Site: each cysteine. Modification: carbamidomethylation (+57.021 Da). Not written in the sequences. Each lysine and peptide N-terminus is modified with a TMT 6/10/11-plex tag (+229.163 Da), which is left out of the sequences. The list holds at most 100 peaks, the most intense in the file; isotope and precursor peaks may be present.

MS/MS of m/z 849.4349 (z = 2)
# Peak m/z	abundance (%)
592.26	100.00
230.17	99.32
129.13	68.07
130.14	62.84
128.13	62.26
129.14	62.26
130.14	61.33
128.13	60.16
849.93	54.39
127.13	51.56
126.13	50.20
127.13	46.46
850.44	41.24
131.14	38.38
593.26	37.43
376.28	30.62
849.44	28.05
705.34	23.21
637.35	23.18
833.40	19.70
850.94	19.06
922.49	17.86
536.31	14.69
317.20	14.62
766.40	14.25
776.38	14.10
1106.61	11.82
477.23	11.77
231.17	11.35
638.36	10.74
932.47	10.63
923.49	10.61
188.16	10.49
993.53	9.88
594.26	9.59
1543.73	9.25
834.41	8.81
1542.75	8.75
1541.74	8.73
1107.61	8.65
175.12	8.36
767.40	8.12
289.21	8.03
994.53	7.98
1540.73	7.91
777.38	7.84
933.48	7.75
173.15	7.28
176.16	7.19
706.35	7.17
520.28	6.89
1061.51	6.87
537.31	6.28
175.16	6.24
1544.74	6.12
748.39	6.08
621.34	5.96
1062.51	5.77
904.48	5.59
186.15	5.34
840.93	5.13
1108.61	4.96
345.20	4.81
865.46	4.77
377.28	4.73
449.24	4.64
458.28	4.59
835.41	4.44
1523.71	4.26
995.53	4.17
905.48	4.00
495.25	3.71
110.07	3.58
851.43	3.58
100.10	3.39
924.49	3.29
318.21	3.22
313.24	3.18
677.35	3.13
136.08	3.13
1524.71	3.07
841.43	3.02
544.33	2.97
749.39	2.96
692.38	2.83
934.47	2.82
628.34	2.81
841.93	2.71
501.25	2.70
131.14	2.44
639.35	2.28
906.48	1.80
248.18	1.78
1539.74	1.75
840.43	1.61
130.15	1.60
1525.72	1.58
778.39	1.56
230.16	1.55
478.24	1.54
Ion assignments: y1 +K = 376.28; y2 +C = 536.31; y3 +T = 637.35; y4 +E = 766.40; y5 +V = 865.46; y6 +G = 922.49; y7 +A = 993.53; y8 +L = 1106.61; b1 +S = 317.20; b2 +C = 477.23; b3 +D = 592.26; b4 +L = 705.34; b5 +A = 776.38; b6 +G = 833.40; b7 +V = 932.47; b8 +E = 1061.51; y4-H2O = 748.39; y6-H2O = 904.48; a1 = 289.21; a2 = 449.24; a4 = 677.35; precursor-H2O²⁺ = 840.43; precursor-NH3²⁺ = 840.93; precursor²⁺ = 849.44; whole tag = 230.17; reporter = 126.13; reporter = 127.13; reporter = 127.13; reporter = 128.13; reporter = 128.13; reporter = 129.13; reporter = 129.14; reporter = 130.14; reporter = 130.14; reporter = 130.15; reporter = 131.14; reporter = 131.14; whole tag M+1 = 231.17; b1 M+1 = 318.21; y1 M+1 = 377.28; b2 M+1 = 478.24; y2 M+1 = 537.31; b3 M+1 = 593.26; b3 M+2 = 594.26; y3 M+1 = 638.36; y3 M+2 = 639.35; b4 M+1 = 706.35; y4-H2O M+1 = 749.39; y4 M+1 = 767.40; b5 M+1 = 777.38; b5 M+2 = 778.39; b6 M+1 = 834.41; b6 M+2 = 835.41; precursor-NH3²⁺ M+1 = 841.43; precursor-NH3²⁺ M+2 = 841.93; precursor²⁺ M+1 = 849.93; precursor²⁺ M+2 = 850.44; precursor²⁺ M+3 = 850.94; y6-H2O M+1 = 905.48; y6-H2O M+2 = 906.48; y6 M+1 = 923.49; y6 M+2 = 924.49; b7 M+1 = 933.48; b7 M+2 = 934.47; y7 M+1 = 994.53; y7 M+2 = 995.53; b8 M+1 = 1062.51; y8 M+1 = 1107.61; y8 M+2 = 1108.61
Suggested sequence: SCDLAGVETCK 0.99
Modified residues: only the fixed ones | Molecular formula: C64[13C]8H122N16[15N]2O24S2 | Precursor error: +1.3 ppm | Intensity explained: 90% | Backbone bonds with an ion: 10 of 10 | From protein: Leucine carboxyl methyltransferase 1 (Lcmt1, A2RTH5) | Residues: 247-257 | Protein's organism: Mus musculus | Precursor neutral mass: 1696.855 Da | Order not fixed by the main ion series: none

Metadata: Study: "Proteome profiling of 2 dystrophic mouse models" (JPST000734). The biological material was derived from Mus musculus. Recorded for this sample: strain: C57BL/6 background; material: tibialis anterior muscle; health: mixed: healthy and Duchenne muscular dystrophy models; time: 16 weeks of age; multiplexed genotypes: wild type, mdx, mdx52 (3 mice each); fraction: IEF fraction 38. Proteins were proteolysed with trypsin. Fragmentation: HCD; instrument: Q Exactive.